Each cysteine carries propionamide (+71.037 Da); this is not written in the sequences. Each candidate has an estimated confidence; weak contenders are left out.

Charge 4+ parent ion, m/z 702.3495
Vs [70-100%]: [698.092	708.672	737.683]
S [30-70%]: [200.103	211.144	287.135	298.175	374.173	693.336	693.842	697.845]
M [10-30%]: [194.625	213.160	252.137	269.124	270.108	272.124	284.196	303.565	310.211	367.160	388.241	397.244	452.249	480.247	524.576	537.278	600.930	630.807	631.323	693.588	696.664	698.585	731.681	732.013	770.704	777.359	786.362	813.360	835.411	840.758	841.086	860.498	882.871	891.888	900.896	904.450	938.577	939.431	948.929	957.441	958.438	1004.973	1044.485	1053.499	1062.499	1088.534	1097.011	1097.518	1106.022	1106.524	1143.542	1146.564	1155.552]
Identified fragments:
y(3)²⁺: 194.625
b(2): 200.103
internal PL: 211.144
internal LV: 213.160
y(4)²⁺: 252.137
b(3)-H2O: 269.124
b(3)-NH3: 270.108
b(3): 287.135
internal SPL: 298.175
internal PLV: 310.211
b(4)-NH3: 367.160
y(6)²⁺: 374.173
y(3): 388.241
internal SPLV: 397.244
b(5)-NH3: 480.247
y(14)³⁺: 524.576
y(16)³⁺: 600.930
precursor-H2O⁴⁺: 697.845
precursor-NH3⁴⁺: 698.092
y(19)³⁺: 708.672
y(20)³⁺: 737.683
y(21)³⁺: 770.704
y(14)-H2O²⁺: 777.359
y(14)²⁺: 786.362
y(23)³⁺: 840.758
y(23)³⁺+i: 841.086
y(16)-H2O²⁺: 891.888
y(16)²⁺: 900.896
y(17)-NH3²⁺: 948.929
y(17)²⁺: 957.441
y(18)-H2O²⁺: 1004.973
y(19)-H2O²⁺: 1053.499
y(19)²⁺: 1062.499
y(20)-H2O²⁺: 1097.011
y(20)-NH3²⁺: 1097.518
y(20)²⁺: 1106.022
y(20)²⁺+i: 1106.524
b(22)-H2O²⁺: 1143.542
y(21)²⁺: 1155.552
Sequence: QASPLVSPLLNDQAGPRAEDEDDGRR
Conf.: very likely
Close rivals: -
Modified residues: none
Chemical formula: C115H188N38O44
Monoisotopic mass: 2805.3642 Da
Matched intensity: 73%
Backbone bonds with an ion: 11 of 25
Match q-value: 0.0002
Organism: Bos taurus
Measured neutral mass: 2805.369 Da
Order taken from the database: Q1-A2, P4-L5, P8-L9, N11-D12, Q13-D20, E21-D22, G24-R26

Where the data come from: The sample material stems from Bos taurus. Conditions of this sample: strain: German Holstein; material: kidney cortex and medulla; medium: total mixed ration, 15% crude protein. The peptides result from digestion with trypsin. Mass spectrometer used: Q Exactive HF.